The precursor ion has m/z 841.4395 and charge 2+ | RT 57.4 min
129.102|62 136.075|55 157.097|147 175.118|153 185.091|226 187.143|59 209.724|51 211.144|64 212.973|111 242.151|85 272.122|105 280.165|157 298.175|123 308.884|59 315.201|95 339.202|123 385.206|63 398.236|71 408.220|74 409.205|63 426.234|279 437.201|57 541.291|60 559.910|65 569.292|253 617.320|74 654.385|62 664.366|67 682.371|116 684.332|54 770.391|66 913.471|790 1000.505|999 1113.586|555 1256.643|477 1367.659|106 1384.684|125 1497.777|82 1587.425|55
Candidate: SPLQE(+14.02)LSPAQEEALR (0.90)
Modified residues: methylation on E5; Elemental formula: C72H120N20O26; Mass error: -2.3 ppm; Backbone bonds with an ion: 8 of 14; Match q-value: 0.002; Measured neutral mass: 1680.864 Da; Residues the ladder does not order: S1-P2, P8-Q10, E11-L14
Ions assigned:
- 157.097: a2
- 175.118: y1
- 185.091: b2
- 211.144: PL internal
- 242.151: LQ internal
- 272.122: QE(+14.02) internal
- 280.165: b3-H2O
- 298.175: b3
- 339.202: PLQ internal
- 385.206: LQE(+14.02) internal
- 398.236: a4
- 408.220: b4-H2O
- 409.205: b4-NH3
- 426.234: b4
- 569.292: b5
- 617.320: y5
- 664.366: b6-H2O
- 682.371: b6
- 913.471: y8
- 1000.505: y9
- 1113.586: y10
- 1256.643: y11
- 1497.777: y13

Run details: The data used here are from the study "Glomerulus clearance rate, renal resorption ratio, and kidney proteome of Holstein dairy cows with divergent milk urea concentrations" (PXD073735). Origin (species): Bos taurus. Conditions of this sample: strain: German Holstein; material: kidney cortex and medulla; medium: total mixed ration, 15% crude protein. Proteins were subjected to digestion with trypsin. MS/MS acquired on Q Exactive HF.